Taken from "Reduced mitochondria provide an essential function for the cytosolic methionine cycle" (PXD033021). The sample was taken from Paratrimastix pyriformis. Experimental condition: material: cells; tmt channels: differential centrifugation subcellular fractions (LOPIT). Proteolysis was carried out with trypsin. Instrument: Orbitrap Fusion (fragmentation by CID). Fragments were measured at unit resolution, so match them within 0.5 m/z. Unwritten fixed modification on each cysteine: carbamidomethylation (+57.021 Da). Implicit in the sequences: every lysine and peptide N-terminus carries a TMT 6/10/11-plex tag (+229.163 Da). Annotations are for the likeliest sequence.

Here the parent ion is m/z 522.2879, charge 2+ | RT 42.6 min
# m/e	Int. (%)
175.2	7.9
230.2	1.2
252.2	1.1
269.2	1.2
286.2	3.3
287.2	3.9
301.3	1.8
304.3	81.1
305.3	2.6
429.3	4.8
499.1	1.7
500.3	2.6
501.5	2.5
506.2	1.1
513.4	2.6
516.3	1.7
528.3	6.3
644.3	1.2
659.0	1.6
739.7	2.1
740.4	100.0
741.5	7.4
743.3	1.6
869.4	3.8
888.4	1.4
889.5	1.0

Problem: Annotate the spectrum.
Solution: 740.4 is b5, 304.3 is y2, 175.2 is y1, 741.5 is b5 iso1, 528.3 is b3, 429.3 is b2, 287.2 is y2-NH3, 869.4 is b6, 286.2 is y2-H2O, 500.3 is a3, 513.4 is p-H2O²⁺

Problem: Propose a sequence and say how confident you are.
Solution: AQVPDER
Probability: 0.95

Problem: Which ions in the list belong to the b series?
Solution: b2, b3, b5 and b6.

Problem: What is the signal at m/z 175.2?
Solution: It is y1 at m/z 175.2: the last residue (R), charge 1+.